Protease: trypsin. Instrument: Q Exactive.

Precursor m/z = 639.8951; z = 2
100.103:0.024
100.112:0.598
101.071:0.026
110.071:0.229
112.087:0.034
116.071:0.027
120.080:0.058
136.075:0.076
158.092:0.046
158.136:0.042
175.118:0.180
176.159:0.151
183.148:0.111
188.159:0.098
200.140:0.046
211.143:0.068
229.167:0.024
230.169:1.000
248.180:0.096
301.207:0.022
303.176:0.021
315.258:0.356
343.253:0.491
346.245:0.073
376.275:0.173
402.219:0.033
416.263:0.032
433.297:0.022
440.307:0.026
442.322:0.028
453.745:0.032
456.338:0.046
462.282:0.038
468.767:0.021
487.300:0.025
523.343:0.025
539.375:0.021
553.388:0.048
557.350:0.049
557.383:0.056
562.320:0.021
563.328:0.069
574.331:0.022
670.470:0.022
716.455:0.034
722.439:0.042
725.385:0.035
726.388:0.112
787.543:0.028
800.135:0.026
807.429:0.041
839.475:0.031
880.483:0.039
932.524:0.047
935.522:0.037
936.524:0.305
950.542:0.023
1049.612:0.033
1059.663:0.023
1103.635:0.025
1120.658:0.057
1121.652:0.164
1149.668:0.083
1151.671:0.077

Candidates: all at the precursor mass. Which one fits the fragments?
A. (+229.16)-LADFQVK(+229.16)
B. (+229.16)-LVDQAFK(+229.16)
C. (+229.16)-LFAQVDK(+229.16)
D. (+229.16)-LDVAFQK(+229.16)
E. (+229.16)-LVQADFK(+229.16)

Option B: (+229.16)-LVDQAFK(+229.16).

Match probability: 95%
Peak annotations:
immonium Q	101.07
immonium F	120.08
tag ion	230.17
a1	315.26
b1	343.25
y1	376.28
b2	442.32
y6(2+)	468.77
y2	523.34
b3	557.35
y4	722.44
y6	936.52